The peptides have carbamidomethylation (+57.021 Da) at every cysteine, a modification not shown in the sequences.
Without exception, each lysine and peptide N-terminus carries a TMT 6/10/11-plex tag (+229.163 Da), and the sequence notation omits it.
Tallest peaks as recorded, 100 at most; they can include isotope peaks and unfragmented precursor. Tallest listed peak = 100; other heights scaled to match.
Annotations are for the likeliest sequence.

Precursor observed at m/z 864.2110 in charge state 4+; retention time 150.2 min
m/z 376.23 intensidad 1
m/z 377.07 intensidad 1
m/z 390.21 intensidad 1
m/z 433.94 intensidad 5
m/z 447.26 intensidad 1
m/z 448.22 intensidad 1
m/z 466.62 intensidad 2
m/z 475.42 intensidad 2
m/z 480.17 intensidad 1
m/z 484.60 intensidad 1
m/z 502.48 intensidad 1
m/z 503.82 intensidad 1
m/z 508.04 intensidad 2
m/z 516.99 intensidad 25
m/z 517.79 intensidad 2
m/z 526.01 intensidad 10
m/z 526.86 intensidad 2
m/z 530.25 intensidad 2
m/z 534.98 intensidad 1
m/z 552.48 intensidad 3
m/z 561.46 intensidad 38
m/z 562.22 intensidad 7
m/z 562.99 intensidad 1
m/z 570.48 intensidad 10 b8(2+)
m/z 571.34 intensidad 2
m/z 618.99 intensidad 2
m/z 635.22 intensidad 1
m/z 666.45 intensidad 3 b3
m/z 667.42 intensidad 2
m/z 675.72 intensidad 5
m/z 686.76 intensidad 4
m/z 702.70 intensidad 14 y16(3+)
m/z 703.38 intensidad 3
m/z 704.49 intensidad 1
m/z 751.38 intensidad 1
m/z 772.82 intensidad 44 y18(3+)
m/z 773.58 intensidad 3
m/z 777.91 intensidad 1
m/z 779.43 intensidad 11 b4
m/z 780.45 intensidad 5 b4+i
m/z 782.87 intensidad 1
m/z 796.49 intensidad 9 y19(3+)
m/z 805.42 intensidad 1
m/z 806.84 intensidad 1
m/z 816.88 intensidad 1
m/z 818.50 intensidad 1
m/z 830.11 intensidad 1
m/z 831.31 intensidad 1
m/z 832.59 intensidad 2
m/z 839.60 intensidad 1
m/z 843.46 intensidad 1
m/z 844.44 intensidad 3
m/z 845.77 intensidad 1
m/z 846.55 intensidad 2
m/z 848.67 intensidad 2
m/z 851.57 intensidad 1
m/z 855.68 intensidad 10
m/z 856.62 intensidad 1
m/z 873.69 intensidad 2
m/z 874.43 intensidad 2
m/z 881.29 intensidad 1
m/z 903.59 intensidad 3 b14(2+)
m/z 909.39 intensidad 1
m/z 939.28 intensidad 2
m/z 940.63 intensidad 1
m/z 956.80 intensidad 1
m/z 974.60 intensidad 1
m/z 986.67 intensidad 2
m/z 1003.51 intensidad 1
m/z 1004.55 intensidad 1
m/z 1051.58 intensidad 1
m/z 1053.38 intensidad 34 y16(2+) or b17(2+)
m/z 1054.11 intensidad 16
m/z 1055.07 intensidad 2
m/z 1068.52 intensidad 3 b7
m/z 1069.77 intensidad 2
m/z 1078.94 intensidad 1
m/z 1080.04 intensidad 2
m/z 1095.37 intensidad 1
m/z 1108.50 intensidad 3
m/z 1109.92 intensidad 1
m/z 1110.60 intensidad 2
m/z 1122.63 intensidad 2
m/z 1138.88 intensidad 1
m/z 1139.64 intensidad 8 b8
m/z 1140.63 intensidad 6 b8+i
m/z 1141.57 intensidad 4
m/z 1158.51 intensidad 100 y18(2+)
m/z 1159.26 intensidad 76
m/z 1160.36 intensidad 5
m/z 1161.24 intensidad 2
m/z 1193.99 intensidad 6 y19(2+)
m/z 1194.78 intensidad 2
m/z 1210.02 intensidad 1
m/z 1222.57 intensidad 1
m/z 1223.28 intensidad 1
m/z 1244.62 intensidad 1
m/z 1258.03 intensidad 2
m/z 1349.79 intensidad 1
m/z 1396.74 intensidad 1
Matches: {"SYWLSTTAPLPMMPVAEDEIKPYISR": "99%"}
PTMs: only the fixed ones
Monoisotopic mass: 3452.8130 Da
Share of listed intensity explained: 45%
Bonds covered: 6 of 25
Taxon: Homo sapiens

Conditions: The biological material was derived from Homo sapiens. The sample: fraction: 2. enzyme=trypsin. Data were collected with CID fragmentation on Orbitrap Fusion Lumos. Expect fragment mass errors of up to 0.5 m/z.